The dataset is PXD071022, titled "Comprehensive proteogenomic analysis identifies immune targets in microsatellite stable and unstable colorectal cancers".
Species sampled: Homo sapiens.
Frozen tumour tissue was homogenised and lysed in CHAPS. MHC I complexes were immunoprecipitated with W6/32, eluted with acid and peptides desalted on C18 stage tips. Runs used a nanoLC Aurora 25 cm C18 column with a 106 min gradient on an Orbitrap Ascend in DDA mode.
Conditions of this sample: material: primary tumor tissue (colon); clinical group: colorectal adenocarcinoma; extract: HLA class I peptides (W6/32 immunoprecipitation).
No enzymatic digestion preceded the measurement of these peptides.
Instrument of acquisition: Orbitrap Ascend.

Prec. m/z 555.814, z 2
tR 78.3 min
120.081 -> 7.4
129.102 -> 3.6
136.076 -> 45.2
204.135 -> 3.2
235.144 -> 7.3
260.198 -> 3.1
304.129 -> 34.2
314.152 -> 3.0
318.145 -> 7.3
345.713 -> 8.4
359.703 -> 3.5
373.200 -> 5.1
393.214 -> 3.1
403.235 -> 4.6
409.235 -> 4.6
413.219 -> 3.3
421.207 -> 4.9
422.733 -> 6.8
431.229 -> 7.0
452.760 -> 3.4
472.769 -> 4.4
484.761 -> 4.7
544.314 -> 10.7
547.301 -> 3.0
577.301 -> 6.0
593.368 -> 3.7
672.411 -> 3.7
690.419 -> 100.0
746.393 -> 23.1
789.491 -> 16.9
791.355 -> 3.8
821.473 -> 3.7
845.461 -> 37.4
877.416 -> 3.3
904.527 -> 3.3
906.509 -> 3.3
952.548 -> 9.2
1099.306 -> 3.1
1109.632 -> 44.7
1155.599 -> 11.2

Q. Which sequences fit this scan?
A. {"GTYVPGYLLK": 0.99}

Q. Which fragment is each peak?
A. 690.419 -> y(6) | 136.076 -> imm Y | 304.129 -> b(3)-H2O | 789.491 -> y(7) | 544.314 -> internal PGYLL | 952.548 -> y(8) | 345.713 -> y(6) 2+ | 318.145 -> internal PGY | 431.229 -> internal PGYL | 421.207 -> b(4) | 593.368 -> y(5) | 129.102 -> y(1)-H2O | 393.214 -> a(4) | 260.198 -> y(2) | 547.301 -> precursor-NH3 2+

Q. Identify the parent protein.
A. Adhesion G-protein coupled receptor G1 (ADGRG1, Q9Y653), residues 509 to 518.

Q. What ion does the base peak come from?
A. At m/z 690.419: y(6), corresponding to the last 6 residues (PGYLLK), charge 1+.

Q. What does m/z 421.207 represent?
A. m/z 421.207 is identified as b(4), representing the first 4 residues (GTYV), charge 1+.

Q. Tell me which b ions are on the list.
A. b4.